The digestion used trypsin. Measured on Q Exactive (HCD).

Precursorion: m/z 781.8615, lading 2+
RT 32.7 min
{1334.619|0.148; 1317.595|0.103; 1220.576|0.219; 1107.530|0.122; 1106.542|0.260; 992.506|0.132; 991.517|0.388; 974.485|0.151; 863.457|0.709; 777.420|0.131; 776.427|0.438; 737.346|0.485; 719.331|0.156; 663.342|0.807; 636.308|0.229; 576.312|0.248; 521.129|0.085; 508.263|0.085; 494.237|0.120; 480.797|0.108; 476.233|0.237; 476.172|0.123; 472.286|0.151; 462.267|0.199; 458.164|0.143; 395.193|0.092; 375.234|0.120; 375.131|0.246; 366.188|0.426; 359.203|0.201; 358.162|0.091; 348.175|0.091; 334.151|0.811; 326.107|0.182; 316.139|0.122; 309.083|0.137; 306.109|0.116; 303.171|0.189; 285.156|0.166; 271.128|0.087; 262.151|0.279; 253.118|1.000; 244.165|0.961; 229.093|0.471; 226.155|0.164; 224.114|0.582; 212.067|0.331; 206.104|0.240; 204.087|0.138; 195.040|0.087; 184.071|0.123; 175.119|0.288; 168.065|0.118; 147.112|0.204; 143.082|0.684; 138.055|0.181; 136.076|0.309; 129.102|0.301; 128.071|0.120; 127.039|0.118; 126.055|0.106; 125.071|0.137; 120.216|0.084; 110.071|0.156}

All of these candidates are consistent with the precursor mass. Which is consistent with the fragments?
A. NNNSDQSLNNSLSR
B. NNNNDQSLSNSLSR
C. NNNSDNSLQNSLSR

Answer: B, NNNNDQSLSNSLSR. Totals of matched b and y ions: 8 for A, 13 for B and 8 for C.

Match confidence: confident
What each peak is:
y1 175.119
b2-17 212.067
b2 229.093
y2 262.151
b3-17 326.107
y3 375.234
int(NNND) 458.164
y4 462.267
y5 576.312
y6 663.342
y7 776.427
y8 863.457
y9-17 974.485
y9 991.517
y10 1106.542
y11 1220.576
y12-17 1317.595
y12 1334.619